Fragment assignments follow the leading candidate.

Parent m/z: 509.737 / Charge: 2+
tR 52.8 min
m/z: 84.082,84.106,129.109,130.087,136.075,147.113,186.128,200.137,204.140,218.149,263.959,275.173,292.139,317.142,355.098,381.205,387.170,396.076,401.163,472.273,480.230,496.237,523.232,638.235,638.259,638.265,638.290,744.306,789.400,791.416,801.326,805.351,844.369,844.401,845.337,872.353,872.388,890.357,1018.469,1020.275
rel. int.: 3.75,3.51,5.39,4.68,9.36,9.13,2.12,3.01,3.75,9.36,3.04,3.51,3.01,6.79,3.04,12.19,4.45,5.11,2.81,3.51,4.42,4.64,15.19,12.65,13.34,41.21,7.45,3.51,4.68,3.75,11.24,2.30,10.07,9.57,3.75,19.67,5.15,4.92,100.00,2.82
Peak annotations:
- y1 +K, 147.11
- y2 +A, 218.15
- y4 +DY, 496.24
- y7 +HGD, 805.35
- b4, 523.23
- b5 +D, 638.27
- b6 +Y, 801.33
- b6(2+), 401.16
- b7 +A, 872.35
- y1-NH3, 130.09
- y2-H2O, 200.14
- a7, 844.37
- prec, 1018.47
- Y immonium, 136.08
Candidate: [Carbamidomethyl]-RHGDDYAK
Conf.: moderate
Alternatives: RH[Carbamidomethyl]GDDYAK (very weak)
The site of the modification is ambiguous.
Protein's organism: Helicobacter pylori | Measured neutral mass: 1017.459 Da

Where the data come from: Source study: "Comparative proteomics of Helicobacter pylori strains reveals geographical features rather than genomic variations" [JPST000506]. Sample conditions: organism: Helicobacter pylori. Protein digestion was performed with trypsin.